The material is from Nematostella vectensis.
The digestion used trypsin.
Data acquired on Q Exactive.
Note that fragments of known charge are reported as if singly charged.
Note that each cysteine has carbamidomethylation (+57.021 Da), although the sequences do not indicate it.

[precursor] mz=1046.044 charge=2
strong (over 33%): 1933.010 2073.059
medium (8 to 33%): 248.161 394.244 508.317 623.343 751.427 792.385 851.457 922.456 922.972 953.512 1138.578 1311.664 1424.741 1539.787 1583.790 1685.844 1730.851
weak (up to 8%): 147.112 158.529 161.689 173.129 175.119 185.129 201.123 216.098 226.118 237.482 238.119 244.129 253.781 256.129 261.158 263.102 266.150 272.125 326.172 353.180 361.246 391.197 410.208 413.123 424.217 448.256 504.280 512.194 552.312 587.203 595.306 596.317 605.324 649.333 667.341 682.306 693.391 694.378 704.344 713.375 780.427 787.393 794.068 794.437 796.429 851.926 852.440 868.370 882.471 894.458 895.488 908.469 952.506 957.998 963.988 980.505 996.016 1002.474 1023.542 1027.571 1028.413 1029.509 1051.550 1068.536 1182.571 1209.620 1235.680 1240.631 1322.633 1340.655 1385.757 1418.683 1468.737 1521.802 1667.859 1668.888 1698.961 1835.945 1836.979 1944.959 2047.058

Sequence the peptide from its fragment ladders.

The precursor sits at m/z 1046.044 with charge 2+, so the neutral mass is 2090.073 Da.

y ladder as read from the C-terminus, with water plus a proton (19.018) as the base:
y1 147.112: +128.094 = K
y2 248.161: +101.049 = T
y3 361.246: +113.085 = L/I
y4 508.317: +147.071 = F
y5 623.343: +115.026 = D
y6 751.427: +128.084 = K
y7 882.471: +131.044 = M
y8 953.512: +71.041 = A
y9 1068.536: +115.024 = D
y11 1240.631: +172.095 = a gap that may be A + T (this step gives no order)
y12 1311.664: +71.033 = A
y13 1424.741: +113.077 = L/I
y14 1539.787: +115.046 = D
y ion 1933.010: +393.223 = a stretch that the mass alone does not identify
Spacing between the final y ion and MH+: 158.07 = a gap that may be A + S, or G + T (this step gives no order)

b fragments, read from the N-terminus, starting with one proton (1.007):
b ion 256.129: +255.122 = a stretch that the mass alone does not identify
b ion 353.180: +97.051 = P
b ion 424.217: +71.037 = A
b ion 552.312: +128.095 = K
b ion 667.341: +115.029 = D
b ion 780.427: +113.086 = L/I
b ion 851.457: +71.030 = A
b ion 952.506: +101.049 = T
b ion 1023.542: +71.036 = A
b ion 1138.578: +115.036 = D
b ion 1209.620: +71.042 = A
b ion 1340.655: +131.035 = M
b ion 1468.737: +128.082 = K
b ion 1730.851: +262.114 = a gap that may be D + F, or V + Y (this step gives no order)
MH+ - H2O - last b ion: 342.22 = a stretch that the mass alone does not identify

From b 256.129, y 1933.010 and the neutral mass: 97.05 = P

What the steps support is (158.07 Da)PPAKDLATADAMKDFLTK; they leave the rest open. Mass does not tell L from I, so L stands for either.

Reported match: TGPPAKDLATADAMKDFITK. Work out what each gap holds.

158.07 Da is TG, whose residues add up to 158.069.
The whole peptide comes to 2090.072 Da, against 2090.073 measured.

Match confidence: almost certain, 99%
What each peak is: 147.11: y1, 185.13: int. LA, 238.12: b3-H2O, 244.13: int. KD, 248.16: y2, 256.13: b3, 261.16: int. FI, 263.10: int. DF, 266.15: int. PPA, 353.18: b4, 361.25: y3, 391.20: int. KDF, 394.24: int. PPAK, 424.22: b5, 504.28: int. KDFI, 508.32: y4, 552.31: b6, 605.32: y5-H2O, 623.34: y5, 649.33: b7-H2O, 667.34: b7, 751.43: y6, 780.43: b8, 792.39: b16 2+, 851.46: b9, 882.47: y7, 922.46: b18 2+, 952.51: b10, 953.51: y8, 958.00: y18-H2O 2+, 963.99: b19-H2O 2+, 1023.54: b11, 1068.54: y9, 1138.58: b12, 1209.62: b13, 1240.63: y11, 1311.66: y12, 1322.63: b14-H2O, 1340.66: b14, 1424.74: y13, 1468.74: b15, 1539.79: y14, 1583.79: b16, 1667.86: y15, 1730.85: b17, 1835.95: y17, 1933.01: y18, 1944.96: b19